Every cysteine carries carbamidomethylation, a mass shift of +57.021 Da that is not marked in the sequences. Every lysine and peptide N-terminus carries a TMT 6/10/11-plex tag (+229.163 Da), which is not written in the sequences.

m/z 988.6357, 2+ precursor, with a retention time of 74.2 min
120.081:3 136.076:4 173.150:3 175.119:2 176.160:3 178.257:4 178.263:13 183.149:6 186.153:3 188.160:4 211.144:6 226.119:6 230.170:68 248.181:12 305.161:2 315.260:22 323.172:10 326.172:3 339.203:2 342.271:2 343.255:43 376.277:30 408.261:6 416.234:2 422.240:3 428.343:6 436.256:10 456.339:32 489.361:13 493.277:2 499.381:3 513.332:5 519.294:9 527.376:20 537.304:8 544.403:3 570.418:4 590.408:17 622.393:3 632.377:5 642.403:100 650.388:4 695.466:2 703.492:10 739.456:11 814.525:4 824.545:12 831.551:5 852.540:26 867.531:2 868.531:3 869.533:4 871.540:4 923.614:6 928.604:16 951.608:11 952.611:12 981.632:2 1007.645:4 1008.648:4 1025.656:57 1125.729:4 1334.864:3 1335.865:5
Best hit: LLADPLVPPQLTIK (0.99)
Modifications: only the fixed ones; Calculated monoisotopic mass: 1975.2487 Da; Matched intensity: 84%; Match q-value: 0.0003; Order taken from the database: none
Fragment matches: 183.15 is internal PL-CO | 211.14 is internal PL | 226.12 is internal PQ | 230.17 is tag ion | 315.26 is a1 | 323.17 is internal PPQ | 326.17 is internal DPL | 339.20 is internal PQL | 343.26 is b1 | 376.28 is y1 | 422.24 is internal VPPQ | 428.34 is a2 | 436.26 is internal PPQL | 456.34 is b2 | 489.36 is y2 | 499.38 is a3 | 513.33 is y7²⁺ | 527.38 is b3 | 537.30 is internal PPQLT | 590.41 is y3 | 632.38 is internal PLVPPQ | 642.40 is b4 | 650.39 is internal PPQLTI | 703.49 is y4 | 739.46 is b5 | 814.53 is y5-NH3 | 824.55 is a6 | 831.55 is y5 | 852.54 is b6 | 923.61 is a7 | 928.60 is y6 | 951.61 is b7 | 952.61 is b7 isotope | 1007.65 is y7-H2O | 1008.65 is y7-H2O isotope | 1025.66 is y7 | 1334.86 is y10

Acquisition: Origin (species): Cricetulus griseus. Digestion protease: trypsin. Mass spectrometer: Orbitrap Fusion Lumos. Fragmentation method: HCD.